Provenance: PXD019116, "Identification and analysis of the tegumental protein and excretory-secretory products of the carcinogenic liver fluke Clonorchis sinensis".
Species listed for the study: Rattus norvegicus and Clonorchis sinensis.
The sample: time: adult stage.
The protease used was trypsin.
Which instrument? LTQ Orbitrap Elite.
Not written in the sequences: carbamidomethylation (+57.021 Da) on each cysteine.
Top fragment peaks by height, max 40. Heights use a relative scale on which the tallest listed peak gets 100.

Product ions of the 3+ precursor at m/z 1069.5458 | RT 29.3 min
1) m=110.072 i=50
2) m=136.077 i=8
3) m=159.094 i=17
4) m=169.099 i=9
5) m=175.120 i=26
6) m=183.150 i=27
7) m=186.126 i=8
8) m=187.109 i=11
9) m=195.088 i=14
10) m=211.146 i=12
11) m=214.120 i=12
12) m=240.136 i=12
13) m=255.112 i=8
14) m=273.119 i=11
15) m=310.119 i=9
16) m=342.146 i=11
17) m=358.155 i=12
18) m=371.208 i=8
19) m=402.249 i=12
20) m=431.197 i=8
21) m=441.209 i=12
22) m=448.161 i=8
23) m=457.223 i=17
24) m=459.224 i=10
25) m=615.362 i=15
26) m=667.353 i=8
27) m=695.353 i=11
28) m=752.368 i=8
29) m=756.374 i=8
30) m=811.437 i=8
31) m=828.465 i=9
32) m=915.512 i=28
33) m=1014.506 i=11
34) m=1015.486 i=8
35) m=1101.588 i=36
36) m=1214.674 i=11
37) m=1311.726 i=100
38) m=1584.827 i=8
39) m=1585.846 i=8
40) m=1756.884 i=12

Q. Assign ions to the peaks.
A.
110.07 immonium H
136.08 immonium Y
159.09 immonium W
169.10 b(2)-H2O
175.12 y(1)
183.15 int. PI-CO
186.13 int. NV-CO
187.11 b(2)
195.09 int. HG
211.15 int. PI
214.12 int. NV
240.14 b(3)-H2O
255.11 int. SAN-H2O
273.12 int. SAN
310.12 int. HGD
358.16 int. HGY
402.25 y(4)
441.21 b(5)-H2O
457.22 int. VHGY
459.22 b(5)
615.36 y(6)
667.35 a(7)
695.35 b(7)
752.37 b(8)
915.51 y(9)
1014.51 b(10)
1101.59 y(10)
1214.67 y(11)
1311.73 y(12)

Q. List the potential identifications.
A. VSANSVHGYVIGEHGDSSVPIWSNVNVAGVR
Confidence: firm, 99%

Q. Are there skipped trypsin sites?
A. None were missed.